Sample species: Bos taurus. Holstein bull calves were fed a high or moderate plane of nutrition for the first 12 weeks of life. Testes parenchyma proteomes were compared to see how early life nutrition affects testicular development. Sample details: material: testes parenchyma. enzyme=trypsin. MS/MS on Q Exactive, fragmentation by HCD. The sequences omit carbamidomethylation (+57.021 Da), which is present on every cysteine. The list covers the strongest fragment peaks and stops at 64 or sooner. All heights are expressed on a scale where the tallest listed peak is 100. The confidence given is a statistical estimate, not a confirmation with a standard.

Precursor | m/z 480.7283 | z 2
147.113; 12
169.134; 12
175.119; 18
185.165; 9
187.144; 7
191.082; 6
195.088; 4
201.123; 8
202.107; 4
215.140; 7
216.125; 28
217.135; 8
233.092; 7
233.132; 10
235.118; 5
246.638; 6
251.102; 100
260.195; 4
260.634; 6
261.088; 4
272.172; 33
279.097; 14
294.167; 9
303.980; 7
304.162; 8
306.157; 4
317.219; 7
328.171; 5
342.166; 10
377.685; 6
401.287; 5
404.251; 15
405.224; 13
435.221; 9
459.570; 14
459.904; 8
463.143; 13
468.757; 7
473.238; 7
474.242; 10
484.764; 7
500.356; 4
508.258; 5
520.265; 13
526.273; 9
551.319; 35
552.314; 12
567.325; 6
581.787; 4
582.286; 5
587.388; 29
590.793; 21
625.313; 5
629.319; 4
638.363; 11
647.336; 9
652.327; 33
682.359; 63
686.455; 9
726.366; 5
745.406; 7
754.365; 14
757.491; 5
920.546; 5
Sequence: DYMFSGLK
Confidence: confident
Runners-up: none
PTMs: none
Formula: C44H65N9O13S
Precursor mass error: -0.2 ppm
Intensity explained: 32%
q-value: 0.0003
Protein's organism: Bos taurus
Measured neutral mass: 959.442 Da
Residues the ladder does not order: D1-Y2
Interpreted peaks:
y1: 147.113
a2: 251.102
y2: 260.195
b2-H2O: 261.088
b2: 279.097
y3: 317.219
y4: 404.251
y5: 551.319
y6: 682.359
Probably co-isolated: RHPEYAVSVLLR/3 at m/z 480.61, with y1 175.119, b2 294.167, y3 401.287, y4 500.356, b4 520.265, y5 587.388, y6 686.455, b6 754.365, y7 757.491